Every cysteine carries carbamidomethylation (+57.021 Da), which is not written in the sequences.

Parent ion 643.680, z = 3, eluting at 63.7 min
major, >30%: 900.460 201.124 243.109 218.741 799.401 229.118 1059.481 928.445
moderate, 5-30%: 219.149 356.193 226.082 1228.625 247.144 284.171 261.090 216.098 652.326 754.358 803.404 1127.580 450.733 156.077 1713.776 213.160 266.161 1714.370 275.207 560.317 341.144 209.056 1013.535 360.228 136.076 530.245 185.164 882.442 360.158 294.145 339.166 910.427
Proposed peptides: {"NQIVFVTNLPNEYLHK": 0.99}
Mods: none
Formula: C89H137N23O25
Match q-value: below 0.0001
Taxon: Drosophila melanogaster
Precursor neutral mass: 1928.018 Da
Order not fixed by the main ion series: N1-Q2, V4-V6, N11-E12, Y13-L14, H15-K16
Fragment assignments: 136.076: imm Y, 226.082: b2-NH3+, 243.109: b2+, 266.161: y2-H2O+, 284.171: y2+, 339.166: b3-NH3+, 341.144: internal PNE, 356.193: b3+, 360.228: internal IVF, 450.733: y7++, 560.317: y4+, 803.404: y6+, 882.442: y7-H2O+, 900.460: y7+, 1013.535: y8+, 1127.580: y9+, 1228.625: y10+

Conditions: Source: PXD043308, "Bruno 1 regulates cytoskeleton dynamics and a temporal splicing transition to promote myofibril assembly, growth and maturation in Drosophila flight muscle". The sample under study is from Drosophila melanogaster. Conditions of this sample: material: flight muscle. Peptides were produced with trypsin as the protease. The fragmentation method was HCD, and the measurements were made on Q Exactive HF.